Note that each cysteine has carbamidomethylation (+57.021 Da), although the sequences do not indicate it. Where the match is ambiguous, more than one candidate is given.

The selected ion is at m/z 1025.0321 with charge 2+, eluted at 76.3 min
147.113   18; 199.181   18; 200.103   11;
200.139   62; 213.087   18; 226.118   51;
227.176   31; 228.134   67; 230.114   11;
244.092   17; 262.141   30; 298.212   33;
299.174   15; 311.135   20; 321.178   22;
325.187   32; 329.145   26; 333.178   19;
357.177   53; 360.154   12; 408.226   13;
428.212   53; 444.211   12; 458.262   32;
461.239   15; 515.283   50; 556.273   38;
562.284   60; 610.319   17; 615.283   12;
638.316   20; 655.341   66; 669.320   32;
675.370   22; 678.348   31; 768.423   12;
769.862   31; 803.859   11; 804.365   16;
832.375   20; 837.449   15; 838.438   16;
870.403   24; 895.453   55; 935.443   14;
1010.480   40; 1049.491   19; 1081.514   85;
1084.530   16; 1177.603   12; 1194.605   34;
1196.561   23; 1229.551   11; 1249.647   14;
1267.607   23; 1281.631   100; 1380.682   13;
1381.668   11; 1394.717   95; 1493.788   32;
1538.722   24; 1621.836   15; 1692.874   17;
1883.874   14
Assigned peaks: y1+ 147.11, y3+ 333.18, y4+ 461.24, y5+ 562.28, y6+ 675.37, y7+ 838.44, y8+ 895.45, y9+ 1010.48, y10+ 1081.51, y11+ 1194.61, y12+ 1281.63, y13+ 1394.72, y14+ 1493.79, y15+ 1621.84, y16+ 1692.87, b2+ 228.13, b3+ 357.18, b4+ 428.21, b5+ 556.27, b6+ 655.34, b7+ 768.42, y4-NH3+ 444.21, b6-NH3+ 638.32, b8-H2O+ 837.45, a2+ 200.14, int. AQ 200.10, int. TQ 230.11, int. ADG 244.09, int. AQV 299.17, int. EAQ-H2O 311.14, int. EAQ 329.15
ID: NIEAQVISIADGYITQGEK
Estimated probability: 99%
Runners-up: none close
Precursor mass error: +3.4 ppm
Matched intensity: 60%
Cleavages seen: 16 of 18
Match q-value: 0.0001
Protein match: Ribosome-recycling factor, mitochondrial (PSYICH_LOCUS2944, A0A9P0G7U2)
Protein positions: 233-251
Species: Psylliodes chrysocephalus
Neutral mass: 2048.050 Da
Order not fixed by the main ion series: N1-I2, G17-E18

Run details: The specimen is from Psylliodes chrysocephalus. Sample details: material: whole body, adult females (pool of 4). Cleaved with trypsin. Instrument: Q Exactive, HCD.